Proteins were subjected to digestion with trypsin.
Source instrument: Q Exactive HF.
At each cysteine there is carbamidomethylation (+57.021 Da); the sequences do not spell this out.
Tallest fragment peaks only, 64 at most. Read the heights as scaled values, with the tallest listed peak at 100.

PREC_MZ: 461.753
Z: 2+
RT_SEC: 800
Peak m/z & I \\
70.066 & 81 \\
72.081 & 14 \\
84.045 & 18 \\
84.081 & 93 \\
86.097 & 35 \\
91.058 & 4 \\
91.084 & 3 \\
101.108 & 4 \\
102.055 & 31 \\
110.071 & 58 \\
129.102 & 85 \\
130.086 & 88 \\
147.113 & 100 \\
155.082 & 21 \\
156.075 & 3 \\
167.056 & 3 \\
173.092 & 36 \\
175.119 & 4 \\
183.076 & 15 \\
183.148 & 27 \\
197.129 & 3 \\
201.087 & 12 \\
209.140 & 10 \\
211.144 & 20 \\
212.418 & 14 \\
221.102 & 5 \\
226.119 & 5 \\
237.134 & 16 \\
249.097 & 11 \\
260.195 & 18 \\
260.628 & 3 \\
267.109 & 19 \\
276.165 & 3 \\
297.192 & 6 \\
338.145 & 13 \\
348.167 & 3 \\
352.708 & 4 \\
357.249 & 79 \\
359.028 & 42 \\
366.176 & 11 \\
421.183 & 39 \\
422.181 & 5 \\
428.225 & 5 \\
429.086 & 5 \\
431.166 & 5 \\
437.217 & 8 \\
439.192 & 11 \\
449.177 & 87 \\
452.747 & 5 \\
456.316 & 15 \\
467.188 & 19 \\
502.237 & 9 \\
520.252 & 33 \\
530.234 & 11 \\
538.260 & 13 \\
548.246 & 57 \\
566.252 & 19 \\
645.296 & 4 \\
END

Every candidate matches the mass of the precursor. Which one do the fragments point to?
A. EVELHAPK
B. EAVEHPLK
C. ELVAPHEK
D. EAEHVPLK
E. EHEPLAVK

Chosen: D (EAEHVPLK). Matched ions (b and y): 1 for A, 5 for B, 1 for C, 8 for D and 2 for E.

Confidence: almost certain, 99%
Fragment ions: {"y1+": 147.113, "y2+": 260.195, "y3+": 357.249, "y4+": 456.316, "y5++": 297.192, "b2+": 201.087, "b4+": 467.188, "b5+": 566.252, "y1-H2O+": 129.102, "y1-NH3+": 130.086, "y6-H2O++": 352.708, "b2-H2O+": 183.076, "b4-H2O+": 449.177, "b5-H2O+": 548.246, "b6-H2O+": 645.296, "a1+": 102.055, "a2+": 173.092, "a4+": 439.192, "a5+": 538.260, "precursor-H2O++": 452.747, "int. PL-CO": 183.148, "int. VP": 197.129, "int. HV-CO": 209.140, "int. PL": 211.144, "int. HV": 237.134, "int. EH-H2O": 249.097, "int. EH": 267.109, "int. AEH": 338.145, "int. EHV-H2O": 348.167, "int. EHV": 366.176, "int. AEHV": 437.217, "imm(P)": 70.066, "imm(V)": 72.081, "imm(E-H2O)": 84.045, "imm(K-NH3)": 84.081, "imm(L/I)": 86.097, "imm(K)": 101.108, "imm(H)": 110.071}